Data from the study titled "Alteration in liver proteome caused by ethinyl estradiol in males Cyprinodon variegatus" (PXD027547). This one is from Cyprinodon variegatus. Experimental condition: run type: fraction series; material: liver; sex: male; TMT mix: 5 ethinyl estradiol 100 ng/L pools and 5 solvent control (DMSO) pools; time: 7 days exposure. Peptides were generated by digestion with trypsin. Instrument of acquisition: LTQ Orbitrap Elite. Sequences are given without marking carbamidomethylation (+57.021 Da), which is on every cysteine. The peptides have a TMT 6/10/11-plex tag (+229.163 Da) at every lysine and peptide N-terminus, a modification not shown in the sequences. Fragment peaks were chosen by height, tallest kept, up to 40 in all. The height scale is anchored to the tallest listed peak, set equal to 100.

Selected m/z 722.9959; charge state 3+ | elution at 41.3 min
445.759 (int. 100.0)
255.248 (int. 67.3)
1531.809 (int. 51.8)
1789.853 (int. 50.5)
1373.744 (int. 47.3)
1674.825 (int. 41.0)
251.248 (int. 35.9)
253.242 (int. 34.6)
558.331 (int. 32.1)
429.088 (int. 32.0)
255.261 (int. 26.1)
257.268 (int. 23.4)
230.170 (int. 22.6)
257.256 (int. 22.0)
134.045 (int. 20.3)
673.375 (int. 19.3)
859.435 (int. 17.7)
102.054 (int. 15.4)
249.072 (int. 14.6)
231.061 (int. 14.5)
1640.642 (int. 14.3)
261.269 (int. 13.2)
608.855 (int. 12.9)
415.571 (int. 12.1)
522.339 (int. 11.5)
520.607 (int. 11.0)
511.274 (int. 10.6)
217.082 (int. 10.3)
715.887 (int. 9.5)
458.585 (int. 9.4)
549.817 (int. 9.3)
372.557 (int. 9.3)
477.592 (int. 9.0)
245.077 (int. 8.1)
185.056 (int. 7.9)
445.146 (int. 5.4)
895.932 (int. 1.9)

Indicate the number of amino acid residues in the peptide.
14 residues.

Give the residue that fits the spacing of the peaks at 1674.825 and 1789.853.
For a gap of 115.028, the match is aspartate (D), with residue mass 115.027.

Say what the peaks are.
134.045 [y1 +D], 249.072 [y2 +D], 558.331 [b5^2], 1373.744 [b7 +EE], 715.887 [b8^2 +G], 1674.825 [b10 +ED], 1789.853 [b11 +D], 231.061 [y2-18], 549.817 [b5-17^2], 102.054 [Imm-E], 230.170 [intact tag]

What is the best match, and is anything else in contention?
KREQDEEGEDDEDD (prob. 0.99)

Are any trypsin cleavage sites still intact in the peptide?
Yes, 2: after K1 and R2.

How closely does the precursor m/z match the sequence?
The calculated m/z equals 722.9940; accordingly, the error equals +2.6 ppm.

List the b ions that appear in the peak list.
b5, b7, b8, b10 and b11.